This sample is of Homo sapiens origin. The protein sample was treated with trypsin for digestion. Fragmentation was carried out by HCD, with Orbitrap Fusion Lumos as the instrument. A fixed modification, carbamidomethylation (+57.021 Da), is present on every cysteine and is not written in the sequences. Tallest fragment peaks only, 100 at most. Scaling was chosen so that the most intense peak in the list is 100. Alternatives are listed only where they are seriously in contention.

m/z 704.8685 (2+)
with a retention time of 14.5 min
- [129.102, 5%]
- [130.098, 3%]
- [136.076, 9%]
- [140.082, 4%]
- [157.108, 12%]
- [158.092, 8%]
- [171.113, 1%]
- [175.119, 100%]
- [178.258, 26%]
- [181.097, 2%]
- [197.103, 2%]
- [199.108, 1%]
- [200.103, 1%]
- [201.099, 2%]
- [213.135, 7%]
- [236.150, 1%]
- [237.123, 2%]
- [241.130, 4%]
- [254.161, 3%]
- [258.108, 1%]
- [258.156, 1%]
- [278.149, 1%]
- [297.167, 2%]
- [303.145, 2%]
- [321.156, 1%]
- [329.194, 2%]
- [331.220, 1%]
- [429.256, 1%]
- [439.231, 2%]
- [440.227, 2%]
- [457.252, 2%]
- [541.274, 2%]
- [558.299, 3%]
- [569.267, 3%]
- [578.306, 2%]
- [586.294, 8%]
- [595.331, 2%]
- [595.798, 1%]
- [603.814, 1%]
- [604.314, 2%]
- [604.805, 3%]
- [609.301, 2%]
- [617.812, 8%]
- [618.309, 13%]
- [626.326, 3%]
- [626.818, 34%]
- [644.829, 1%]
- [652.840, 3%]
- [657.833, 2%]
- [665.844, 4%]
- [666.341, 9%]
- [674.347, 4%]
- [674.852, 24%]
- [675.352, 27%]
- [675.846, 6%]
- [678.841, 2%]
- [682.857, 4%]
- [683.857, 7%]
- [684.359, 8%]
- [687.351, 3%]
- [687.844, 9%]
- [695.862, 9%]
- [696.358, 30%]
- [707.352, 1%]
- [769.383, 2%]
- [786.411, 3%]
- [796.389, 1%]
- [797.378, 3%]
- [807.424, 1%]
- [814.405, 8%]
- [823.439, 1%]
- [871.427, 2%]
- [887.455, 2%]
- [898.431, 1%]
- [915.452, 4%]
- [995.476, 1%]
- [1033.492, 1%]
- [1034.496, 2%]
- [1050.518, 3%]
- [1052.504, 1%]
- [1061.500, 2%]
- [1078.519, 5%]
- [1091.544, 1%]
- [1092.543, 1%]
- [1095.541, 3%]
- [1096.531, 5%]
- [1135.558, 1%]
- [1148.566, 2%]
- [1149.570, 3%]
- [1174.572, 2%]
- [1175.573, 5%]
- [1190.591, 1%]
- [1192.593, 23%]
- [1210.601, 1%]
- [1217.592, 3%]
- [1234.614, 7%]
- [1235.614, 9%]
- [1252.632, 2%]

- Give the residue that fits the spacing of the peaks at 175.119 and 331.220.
  The two peaks differ by 156.101; this matches arginine (R), residue mass 156.101.

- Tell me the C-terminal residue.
  The residue is arginine (R).

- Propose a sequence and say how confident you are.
  RTAQEVETYRR - almost certain

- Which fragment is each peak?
  - 175.119: y1
- 626.818: y10^2
- 696.358: parent-NH3^2
- 618.309: y10-NH3^2
- 157.108: y1-H2O
- 695.862: parent-H2O^2
- 1235.614: b10 iso1
- 136.076: imm(Y)
- 814.405: b7
- 158.092: y1-NH3
- 586.294: b5
- 617.812: b10^2
- 1234.614: b10
- 1078.519: b9
- 241.130: b2-NH3
- 915.452: b8
- 569.267: b5-NH3
- 1050.518: a9
- 786.411: a7
- 797.378: b7-NH3
- 558.299: a5
- 1217.592: b10-NH3
- 595.331: y4
- 457.252: b4
- 329.194: b3
- 440.227: b4-NH3
- 887.455: a8
- 609.301: b10-NH3^2
- 1252.632: y10
- 1061.500: b9-NH3
- 578.306: y4-NH3
- 823.439: y6
- 258.156: b2
- 898.431: b8-NH3
- 796.389: b7-H2O
- 200.103: int. AQ
- 331.220: y2
- 258.108: int. QE
- 707.352: y5-NH3
- 429.256: a4

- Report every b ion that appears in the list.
  b2, b3, b4, b5, b7, b8, b9 and b10.

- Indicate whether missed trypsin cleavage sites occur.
  Number missed: 2, directly after R1 and R10.

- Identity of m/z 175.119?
  m/z 175.119 is assigned as y1, that is, the last residue (R), charge 1+.